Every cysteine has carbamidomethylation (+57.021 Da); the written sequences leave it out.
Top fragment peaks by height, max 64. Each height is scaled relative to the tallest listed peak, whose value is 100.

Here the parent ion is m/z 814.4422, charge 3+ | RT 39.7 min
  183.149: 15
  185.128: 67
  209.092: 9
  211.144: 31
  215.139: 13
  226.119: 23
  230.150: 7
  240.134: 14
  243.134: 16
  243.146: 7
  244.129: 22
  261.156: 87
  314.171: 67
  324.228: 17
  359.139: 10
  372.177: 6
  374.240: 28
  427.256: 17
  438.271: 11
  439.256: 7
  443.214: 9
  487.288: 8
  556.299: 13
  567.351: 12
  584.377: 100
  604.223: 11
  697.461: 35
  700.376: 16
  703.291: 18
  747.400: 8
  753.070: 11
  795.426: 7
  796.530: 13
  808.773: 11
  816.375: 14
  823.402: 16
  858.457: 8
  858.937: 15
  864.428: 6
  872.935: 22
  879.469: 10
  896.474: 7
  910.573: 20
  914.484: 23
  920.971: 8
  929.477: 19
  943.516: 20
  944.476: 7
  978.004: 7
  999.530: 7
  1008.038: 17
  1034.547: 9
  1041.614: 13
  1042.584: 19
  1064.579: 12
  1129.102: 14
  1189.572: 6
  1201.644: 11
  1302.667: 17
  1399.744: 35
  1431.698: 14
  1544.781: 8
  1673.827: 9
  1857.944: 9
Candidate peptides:
1. AIELEKETKPTCMNVLPLINK (0.99)
PTMs: only the fixed ones
Chemical formula: C107H185N27O33S2
Calculated monoisotopic mass: 2440.3070 Da
Intensity explained: 85%
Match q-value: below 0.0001
Protein match: Mitochondrial import receptor subunit-like protein (CTHT_0062880, G0SE88)
Protein positions: 497-517
Neutral mass: 2440.305 Da
Assignments: {"183.149": "int LP-CO", "185.128": "b2", "211.144": "int LP", "215.139": "int IE-CO", "230.150": "int TK", "243.134": "int IE", "243.146": "y2-H2O", "244.129": "y2-NH3", "261.156": "y2", "314.171": "b3", "324.228": "int LPL", "359.139": "int PTC", "372.177": "int ELE", "374.240": "y3", "427.256": "b4", "438.271": "int PLIN", "487.288": "int KETK", "556.299": "b5", "567.351": "y5-NH3", "584.377": "y5", "604.223": "int PTCMN", "697.461": "y6", "700.376": "y12++", "703.291": "int PTCMNV", "753.070": "y19+++", "795.426": "b7-H2O", "796.530": "y7", "808.773": "p-NH3+++", "823.402": "b14++", "864.428": "b15-NH3++", "872.935": "b15++", "879.469": "y15++", "896.474": "b8-H2O", "910.573": "y8", "914.484": "b8", "920.971": "b16-NH3++", "929.477": "b16++", "943.516": "y16++", "978.004": "b17++", "999.530": "y17-NH3++", "1008.038": "y17++", "1034.547": "b18++", "1041.614": "y9", "1042.584": "b9", "1064.579": "y18++", "1129.102": "y19++", "1201.644": "y10", "1399.744": "y12", "1857.944": "b16"}

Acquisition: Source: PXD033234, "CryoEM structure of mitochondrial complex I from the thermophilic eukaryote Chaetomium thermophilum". This sample is of Thermochaetoides thermophila origin. Purified complex I reduced with TCEP, alkylated with IAA, digested on S-Trap, C18 desalted; nanoLC on 50 cm C18 column, 45 min gradient, Orbitrap Fusion Lumos data-dependent HCD. Experimental condition: material: purified mitochondrial complex I. Protease: trypsin. Acquired on Orbitrap Fusion Lumos with HCD.